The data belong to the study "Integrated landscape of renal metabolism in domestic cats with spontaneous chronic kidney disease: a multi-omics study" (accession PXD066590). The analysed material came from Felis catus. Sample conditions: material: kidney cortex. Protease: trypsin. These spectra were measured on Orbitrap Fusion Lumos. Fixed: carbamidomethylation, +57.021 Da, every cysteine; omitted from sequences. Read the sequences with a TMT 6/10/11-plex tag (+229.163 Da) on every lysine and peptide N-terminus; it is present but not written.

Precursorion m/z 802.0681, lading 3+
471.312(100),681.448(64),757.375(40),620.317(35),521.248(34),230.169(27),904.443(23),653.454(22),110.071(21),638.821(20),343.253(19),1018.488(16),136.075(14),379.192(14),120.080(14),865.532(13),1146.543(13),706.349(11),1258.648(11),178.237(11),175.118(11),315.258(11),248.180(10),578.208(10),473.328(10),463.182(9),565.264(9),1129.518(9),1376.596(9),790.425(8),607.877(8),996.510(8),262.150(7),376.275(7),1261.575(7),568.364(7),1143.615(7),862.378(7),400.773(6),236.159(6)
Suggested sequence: IQPLPSYDDQNFHVCVSR
Assignment confidence: 99%
Also possible: -
Chemical formula: C103[13C]4H163N28[15N]O32S | Calculated mass: 2403.1844 Da | Bonds covered: 15 of 17 | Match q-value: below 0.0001 | Organism: Felis catus | Observed mass: 2403.182 Da | Order not fixed by the main ion series: P5-S6, C15-V16
Fragment assignments:
imm H: 110.071
imm F: 120.080
imm Y: 136.075
y1: 175.118
intact tag: 230.169
y2: 262.150
a1: 315.258
b1: 343.253
y6 2+: 379.192
int PSYD: 463.182
b2: 471.312
y4: 521.248
y9-NH3 2+: 565.264
b3: 568.364
int PSYDD: 578.208
y5: 620.317
a4: 653.454
b4: 681.448
y6: 757.375
y14 2+: 862.378
b6: 865.532
y7: 904.443
y8: 1018.488
y9-NH3: 1129.518
b8: 1143.615
y9: 1146.543
b9: 1258.648
y10: 1261.575
y11: 1376.596